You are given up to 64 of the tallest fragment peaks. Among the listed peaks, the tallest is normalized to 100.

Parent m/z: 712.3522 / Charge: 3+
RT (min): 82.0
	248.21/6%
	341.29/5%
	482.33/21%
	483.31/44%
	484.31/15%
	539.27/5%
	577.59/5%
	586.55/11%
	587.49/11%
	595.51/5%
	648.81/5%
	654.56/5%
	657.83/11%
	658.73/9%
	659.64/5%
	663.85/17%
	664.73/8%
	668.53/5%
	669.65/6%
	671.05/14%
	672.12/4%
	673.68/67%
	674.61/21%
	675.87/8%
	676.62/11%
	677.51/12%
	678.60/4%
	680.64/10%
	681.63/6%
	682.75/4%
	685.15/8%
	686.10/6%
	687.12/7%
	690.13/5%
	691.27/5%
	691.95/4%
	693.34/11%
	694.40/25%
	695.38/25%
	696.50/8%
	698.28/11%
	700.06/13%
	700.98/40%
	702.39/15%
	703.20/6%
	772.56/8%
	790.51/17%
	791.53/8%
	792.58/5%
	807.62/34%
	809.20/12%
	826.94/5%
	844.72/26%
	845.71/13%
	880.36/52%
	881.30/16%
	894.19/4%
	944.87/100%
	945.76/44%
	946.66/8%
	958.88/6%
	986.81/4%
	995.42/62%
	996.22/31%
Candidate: C[Carbamidomethyl]RGQSISVTSIRPC[Propionamide]AAETQ
ID confidence: 0.75
Competing matches: anything else (confidence 0.25)
Annotated peaks:
248.21  y2
693.34  y6
790.51  y7
702.39  b6
595.51  b11++
844.72  b15++
880.36  b16++
944.87  b17++
995.42  b18++
663.85  b18+++
673.68  b12++ or y12++
703.20  b6 M+1
791.53  y7 M+1

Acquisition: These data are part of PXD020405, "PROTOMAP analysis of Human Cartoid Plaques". Origin (species): Homo sapiens. The sample: material: carotid atherosclerotic plaque tissue; clinical group: carotid atherosclerosis; method: SDS-PAGE in-gel tryptic digest, label-free LC-MS/MS; fraction: gel band 5. Protein digestion was performed with trypsin. Dissociation method: CID. Expect fragment mass errors of up to 0.5 m/z.